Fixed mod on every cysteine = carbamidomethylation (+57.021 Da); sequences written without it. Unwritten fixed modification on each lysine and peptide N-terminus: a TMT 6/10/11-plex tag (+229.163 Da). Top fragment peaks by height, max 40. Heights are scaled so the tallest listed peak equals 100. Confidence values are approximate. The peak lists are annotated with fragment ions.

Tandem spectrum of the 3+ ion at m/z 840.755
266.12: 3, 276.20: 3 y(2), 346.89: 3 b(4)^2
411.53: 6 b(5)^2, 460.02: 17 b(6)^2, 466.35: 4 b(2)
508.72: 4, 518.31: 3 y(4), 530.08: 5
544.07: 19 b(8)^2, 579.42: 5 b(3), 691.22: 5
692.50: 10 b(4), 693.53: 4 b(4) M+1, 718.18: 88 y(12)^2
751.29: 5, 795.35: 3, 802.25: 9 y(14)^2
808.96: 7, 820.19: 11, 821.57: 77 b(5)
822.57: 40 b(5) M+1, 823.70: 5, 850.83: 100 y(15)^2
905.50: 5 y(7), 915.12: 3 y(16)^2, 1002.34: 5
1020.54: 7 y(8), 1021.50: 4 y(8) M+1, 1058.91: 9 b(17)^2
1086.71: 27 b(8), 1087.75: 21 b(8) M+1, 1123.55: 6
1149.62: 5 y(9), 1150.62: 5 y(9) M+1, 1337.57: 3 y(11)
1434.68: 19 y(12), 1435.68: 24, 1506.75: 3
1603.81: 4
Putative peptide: VHLLEPPAPGMEDEEELETR
Reliability: 99%
Lower-ranked matches: none close
Modified residues: only the fixed ones; Formula: C106[13C]4H175N26[15N]O38S; Calculated mass: 2519.2417 Da; Bond coverage: 13 of 19; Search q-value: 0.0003; Neutral mass: 2519.243 Da; Order not fixed by the main ion series: V1-H2, P7-A8, G10-M11, T19-R20

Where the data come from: In terms of species, the sample is from Homo sapiens. Protease: trypsin. Fragmentation: CID; instrument: Orbitrap Fusion Lumos. The fragment scans are low resolution (about ±0.5 m/z).